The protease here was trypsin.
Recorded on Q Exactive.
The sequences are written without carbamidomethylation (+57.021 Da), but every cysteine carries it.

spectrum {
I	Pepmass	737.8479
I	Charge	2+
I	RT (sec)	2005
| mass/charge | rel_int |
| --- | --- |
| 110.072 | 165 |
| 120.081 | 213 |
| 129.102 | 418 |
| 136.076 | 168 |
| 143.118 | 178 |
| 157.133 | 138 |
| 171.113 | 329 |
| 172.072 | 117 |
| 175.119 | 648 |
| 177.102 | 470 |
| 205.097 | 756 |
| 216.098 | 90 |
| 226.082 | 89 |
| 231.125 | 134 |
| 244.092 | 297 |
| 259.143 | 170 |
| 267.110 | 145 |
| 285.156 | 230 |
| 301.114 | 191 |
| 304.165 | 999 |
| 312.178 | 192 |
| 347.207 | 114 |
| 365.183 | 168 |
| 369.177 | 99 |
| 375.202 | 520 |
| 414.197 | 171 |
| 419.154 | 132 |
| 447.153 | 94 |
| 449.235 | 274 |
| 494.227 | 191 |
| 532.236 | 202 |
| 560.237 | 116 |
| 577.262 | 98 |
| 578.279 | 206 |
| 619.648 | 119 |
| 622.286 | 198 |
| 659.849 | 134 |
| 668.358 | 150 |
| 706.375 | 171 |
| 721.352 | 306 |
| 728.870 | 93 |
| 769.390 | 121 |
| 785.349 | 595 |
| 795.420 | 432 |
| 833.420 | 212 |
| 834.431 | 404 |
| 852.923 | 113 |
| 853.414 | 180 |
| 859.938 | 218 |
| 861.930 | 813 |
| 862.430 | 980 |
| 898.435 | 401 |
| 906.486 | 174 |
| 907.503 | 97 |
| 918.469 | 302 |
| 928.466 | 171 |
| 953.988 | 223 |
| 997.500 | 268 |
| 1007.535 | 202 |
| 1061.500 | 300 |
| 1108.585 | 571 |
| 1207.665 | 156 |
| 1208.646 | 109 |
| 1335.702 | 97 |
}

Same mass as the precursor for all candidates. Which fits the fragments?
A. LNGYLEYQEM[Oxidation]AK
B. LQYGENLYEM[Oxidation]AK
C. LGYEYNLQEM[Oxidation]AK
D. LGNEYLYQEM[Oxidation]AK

Option: D; peptide: LGNEYLYQEM[Oxidation]AK.

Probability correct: 99%
Matched peaks: {"y(1)-H2O+": 129.102, "Imm-Y": 136.076, "a(2)+": 143.118, "b(2)+": 171.113, "b(3)+": 285.156, "y(3)+": 365.183, "b(4)+": 414.197, "y(4)+": 494.227, "b(5)-NH3+": 560.237, "b(5)+": 577.262, "y(5)+": 622.286, "y(6)-CH4SO+": 721.352, "y(6)+": 785.349, "y(7)-CH4SO+": 834.431, "b(7)+": 853.414, "y(7)+": 898.435, "y(8)-CH4SO+": 997.500, "y(8)+": 1061.500}
Likely also present: GFVAIGGASDQVTTSLKEHHR (3+, m/z 737.38): y(1)+ 175.119, b(2)+ 205.097, b(3)+ 304.165, y(2)+ 312.178, b(4)+ 375.202, y(3)+ 449.235, y(4)+ 578.279, y(5)+ 706.375, y(7)+ 906.486, y(8)+ 1007.535, y(9)+ 1108.585